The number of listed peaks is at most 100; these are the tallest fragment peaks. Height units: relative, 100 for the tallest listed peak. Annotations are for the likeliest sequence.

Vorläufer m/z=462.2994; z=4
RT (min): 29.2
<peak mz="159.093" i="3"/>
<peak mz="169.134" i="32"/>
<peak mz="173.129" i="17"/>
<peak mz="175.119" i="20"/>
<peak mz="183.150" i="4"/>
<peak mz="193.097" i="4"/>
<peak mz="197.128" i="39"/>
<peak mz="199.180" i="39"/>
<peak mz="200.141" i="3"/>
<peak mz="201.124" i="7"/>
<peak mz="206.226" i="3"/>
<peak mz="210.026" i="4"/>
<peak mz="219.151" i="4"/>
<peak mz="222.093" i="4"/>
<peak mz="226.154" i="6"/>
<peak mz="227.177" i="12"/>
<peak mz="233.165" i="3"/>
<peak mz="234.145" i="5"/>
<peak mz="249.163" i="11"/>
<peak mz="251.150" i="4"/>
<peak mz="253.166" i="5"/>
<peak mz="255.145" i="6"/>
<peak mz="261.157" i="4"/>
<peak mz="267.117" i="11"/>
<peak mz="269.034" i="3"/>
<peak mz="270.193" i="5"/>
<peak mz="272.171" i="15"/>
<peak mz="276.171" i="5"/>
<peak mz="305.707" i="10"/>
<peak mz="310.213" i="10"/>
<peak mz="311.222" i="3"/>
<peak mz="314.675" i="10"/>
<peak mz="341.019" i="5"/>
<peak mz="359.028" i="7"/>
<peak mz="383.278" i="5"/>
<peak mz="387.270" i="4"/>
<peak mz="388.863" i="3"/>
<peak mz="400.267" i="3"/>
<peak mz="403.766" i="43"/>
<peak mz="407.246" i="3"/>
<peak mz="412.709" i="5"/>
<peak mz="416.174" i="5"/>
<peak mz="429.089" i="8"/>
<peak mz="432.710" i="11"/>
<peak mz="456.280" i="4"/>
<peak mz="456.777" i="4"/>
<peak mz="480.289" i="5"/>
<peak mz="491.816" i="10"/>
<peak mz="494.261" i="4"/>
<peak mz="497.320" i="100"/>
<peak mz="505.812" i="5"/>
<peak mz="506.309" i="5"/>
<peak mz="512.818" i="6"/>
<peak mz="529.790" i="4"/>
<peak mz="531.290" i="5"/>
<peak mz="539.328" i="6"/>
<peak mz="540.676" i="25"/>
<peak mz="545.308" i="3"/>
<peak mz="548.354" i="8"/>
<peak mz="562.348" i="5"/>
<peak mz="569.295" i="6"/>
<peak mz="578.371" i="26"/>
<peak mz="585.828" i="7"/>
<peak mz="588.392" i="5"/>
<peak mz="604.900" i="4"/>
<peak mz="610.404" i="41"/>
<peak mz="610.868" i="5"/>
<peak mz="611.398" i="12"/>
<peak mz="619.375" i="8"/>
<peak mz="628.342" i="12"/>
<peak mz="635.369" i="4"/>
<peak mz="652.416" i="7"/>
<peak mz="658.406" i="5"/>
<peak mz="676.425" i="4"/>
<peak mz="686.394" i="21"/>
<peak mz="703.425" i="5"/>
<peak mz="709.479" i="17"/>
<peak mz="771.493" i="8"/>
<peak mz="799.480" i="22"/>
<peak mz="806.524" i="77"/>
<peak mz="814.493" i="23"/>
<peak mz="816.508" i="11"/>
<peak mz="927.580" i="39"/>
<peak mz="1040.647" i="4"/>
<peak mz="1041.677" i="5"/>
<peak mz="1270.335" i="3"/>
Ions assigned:
y1 175.119
y2 272.171
y3 400.267
y4 497.320
y4(2+) 249.163
y5 610.404
y5(2+) 305.707
y6 709.479
y7 806.524
y7(2+) 403.766
y14(3+) 540.676
y15(3+) 578.371
b2 227.177
y2-17 255.145
y4-17 480.289
a2 199.180
internal PV-28 169.134
internal PV 197.128
internal KP 226.154
internal IR 270.193
internal FK 276.171
internal PVL 310.213
internal LIR 383.278
internal PTAFK 545.308
Potential peptides:
- ILIRPTAFKPVLPKPR, 99%
Mods: none | Chemical formula: C89H152N24O18 | Calculated mass: 1845.1716 Da | Precursor error: -1.7 ppm | Cleavages seen: 9 of 15 | Source protein: Leucine zipper putative tumor suppressor 2 (LZTS2, Q9BRK4) | Protein positions: 141-156 | Measured neutral mass: 1845.168 Da | Order taken from the database: I3-K9

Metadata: Derived from Homo sapiens. Sample conditions: strain: HEK293T; material: cells; genotype: overexpression of GFP-USF2; treatment: GFP-Trap pull-down (bait GFP-USF2); extract: GFP-Trap eluate. enzyme=trypsin. Instrument: Orbitrap Exploris 240 (fragmentation by HCD).